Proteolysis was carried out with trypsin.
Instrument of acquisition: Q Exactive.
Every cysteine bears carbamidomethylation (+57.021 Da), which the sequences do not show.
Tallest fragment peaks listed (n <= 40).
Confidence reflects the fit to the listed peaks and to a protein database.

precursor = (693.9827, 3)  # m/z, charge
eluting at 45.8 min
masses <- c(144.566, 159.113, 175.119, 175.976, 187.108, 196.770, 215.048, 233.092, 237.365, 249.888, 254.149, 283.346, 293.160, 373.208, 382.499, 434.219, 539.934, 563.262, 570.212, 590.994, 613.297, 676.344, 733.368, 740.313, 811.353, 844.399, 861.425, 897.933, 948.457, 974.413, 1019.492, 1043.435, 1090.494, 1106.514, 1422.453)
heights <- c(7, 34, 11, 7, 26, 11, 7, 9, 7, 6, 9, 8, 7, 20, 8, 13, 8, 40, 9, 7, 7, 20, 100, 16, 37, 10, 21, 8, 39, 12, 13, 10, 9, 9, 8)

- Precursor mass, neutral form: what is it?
  2078.926 Da [(m/z − 1.00728) × 3].

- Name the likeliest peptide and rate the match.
  ACGGHSIGAYSASQGIECVR
Confidence: 99%

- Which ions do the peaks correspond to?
  175.119 [y1], 434.219 [y3], 563.262 [y4], 570.212 [b6], 676.344 [y5], 733.368 [y6], 740.313 [b8], 811.353 [b9], 844.399 [y7-17], 861.425 [y7], 948.457 [y8], 974.413 [b10], 1019.492 [y9], 1043.435 [b11-18]

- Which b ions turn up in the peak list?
  b6, b8, b9 and b10.

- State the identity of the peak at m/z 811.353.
  m/z 811.353, ion b9, the first 9 residues (ACGGHSIGA), charge 1+.